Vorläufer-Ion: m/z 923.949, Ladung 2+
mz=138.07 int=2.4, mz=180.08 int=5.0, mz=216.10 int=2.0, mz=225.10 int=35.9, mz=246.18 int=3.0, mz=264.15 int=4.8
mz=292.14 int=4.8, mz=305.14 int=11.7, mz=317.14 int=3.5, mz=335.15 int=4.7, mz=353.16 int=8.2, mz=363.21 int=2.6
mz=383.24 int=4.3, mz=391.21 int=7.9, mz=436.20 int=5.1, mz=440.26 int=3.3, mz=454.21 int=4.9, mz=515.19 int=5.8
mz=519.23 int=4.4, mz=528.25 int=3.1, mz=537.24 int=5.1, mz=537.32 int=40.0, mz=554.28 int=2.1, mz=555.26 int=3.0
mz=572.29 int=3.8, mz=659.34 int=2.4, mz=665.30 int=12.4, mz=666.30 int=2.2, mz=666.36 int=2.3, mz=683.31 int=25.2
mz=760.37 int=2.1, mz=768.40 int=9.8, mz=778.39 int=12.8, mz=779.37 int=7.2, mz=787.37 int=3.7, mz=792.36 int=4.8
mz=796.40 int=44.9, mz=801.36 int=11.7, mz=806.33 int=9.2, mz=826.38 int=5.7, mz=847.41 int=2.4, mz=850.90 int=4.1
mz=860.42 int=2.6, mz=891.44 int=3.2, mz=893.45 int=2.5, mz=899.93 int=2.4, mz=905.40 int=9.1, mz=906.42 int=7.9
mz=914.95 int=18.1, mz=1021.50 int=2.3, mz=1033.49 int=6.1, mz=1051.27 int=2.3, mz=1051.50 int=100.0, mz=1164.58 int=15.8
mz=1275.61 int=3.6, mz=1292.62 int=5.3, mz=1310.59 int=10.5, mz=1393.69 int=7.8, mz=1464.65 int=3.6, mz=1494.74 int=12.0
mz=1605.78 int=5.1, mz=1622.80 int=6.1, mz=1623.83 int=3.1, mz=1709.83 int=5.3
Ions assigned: 246.18 = y2+, 383.24 = y3+, 440.26 = y4+, 537.32 = y5+, 666.36 = y6+, 826.38 = y7+, 1051.50 = y9+, 1164.58 = y10+, 1393.69 = y12+, 1494.74 = y13+, 1622.80 = y14+, 1709.83 = y15+, 225.10 = b2+, 353.16 = b3+, 454.21 = b4+, 555.26 = b5+, 683.31 = b6+, 796.40 = b7+, 893.45 = b8+, 1021.50 = b9+, 1310.59 = b11+, 1464.65 = b13+, 801.36 = b14++, 850.90 = b15++, 1033.49 = y9-H2O+, 1275.61 = y11-NH3+, 1605.78 = y14-NH3+, 335.15 = b3-H2O+, 436.20 = b4-H2O+, 537.24 = b5-H2O+, 665.30 = b6-H2O+, 778.39 = b7-H2O+, 779.37 = b7-NH3+, 792.36 = b14-H2O++, 768.40 = a7+, 914.95 = parent-H2O++, 216.10 = internal-SQ, 292.14 = internal-PGH, 391.21 = internal-PGHV, 515.19 = internal-PQC[+57.0215]E
Candidates: {"HSQTTQIPQC[+57.0215]EPGHVK": "99%"}
Modifications: carbamidomethylation on C10
Theoretical neutral mass: 1845.8792 Da
Explained intensity: 83%
Bonds covered: 15 of 15
Stretches of unproven order: none

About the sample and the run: Protein digestion was performed with trypsin. Measurements were performed with Q Exactive HF as the instrument.